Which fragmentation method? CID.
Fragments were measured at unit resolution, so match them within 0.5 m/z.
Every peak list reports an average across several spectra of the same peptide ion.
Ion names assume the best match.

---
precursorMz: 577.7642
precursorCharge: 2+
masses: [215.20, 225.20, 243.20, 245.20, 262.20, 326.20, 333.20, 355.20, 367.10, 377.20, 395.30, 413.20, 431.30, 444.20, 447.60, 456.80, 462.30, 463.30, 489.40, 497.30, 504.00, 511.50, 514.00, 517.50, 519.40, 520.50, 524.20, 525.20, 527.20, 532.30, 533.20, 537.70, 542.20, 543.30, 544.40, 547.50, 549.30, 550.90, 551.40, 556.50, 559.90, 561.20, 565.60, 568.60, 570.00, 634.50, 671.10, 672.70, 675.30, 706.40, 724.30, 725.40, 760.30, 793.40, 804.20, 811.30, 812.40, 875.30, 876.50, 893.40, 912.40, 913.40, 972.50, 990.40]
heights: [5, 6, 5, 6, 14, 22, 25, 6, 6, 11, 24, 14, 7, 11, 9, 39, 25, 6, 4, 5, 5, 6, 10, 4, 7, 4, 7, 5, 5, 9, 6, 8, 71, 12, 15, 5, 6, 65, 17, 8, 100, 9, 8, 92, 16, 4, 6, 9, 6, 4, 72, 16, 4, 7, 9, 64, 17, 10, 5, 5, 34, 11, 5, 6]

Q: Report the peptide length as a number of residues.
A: A total of 10 residues.

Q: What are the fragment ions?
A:
- 262.20: y2 +DK
- 333.20: y3 +A
- 462.30: y4 +E
- 724.30: y6 +FD
- 811.30: y7 +S
- 912.40: y8 +T
- 456.80: y8^2
- 243.20: b2 +EL
- 431.30: b4 +TS
- 893.40: b8
- 245.20: y2-NH3
- 444.20: y4-H2O
- 706.40: y6-H2O
- 793.40: y7-H2O
- 225.20: b2-H2O
- 326.20: b3-H2O
- 413.20: b4-H2O
- 675.30: b6-H2O
- 875.30: b8-H2O
- 990.40: b9-H2O
- 215.20: a2
- 568.60: parent-H2O^2
- 463.30: y4 13C
- 725.40: y6 13C
- 812.40: y7 13C
- 913.40: y8 13C

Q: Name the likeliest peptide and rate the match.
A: ELTSFDEADK - 0.99

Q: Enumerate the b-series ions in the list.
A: b2, b4 and b8.

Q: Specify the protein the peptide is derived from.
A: Multifunctional protein ura1 (ura1, Q09794), residues 1148 to 1157.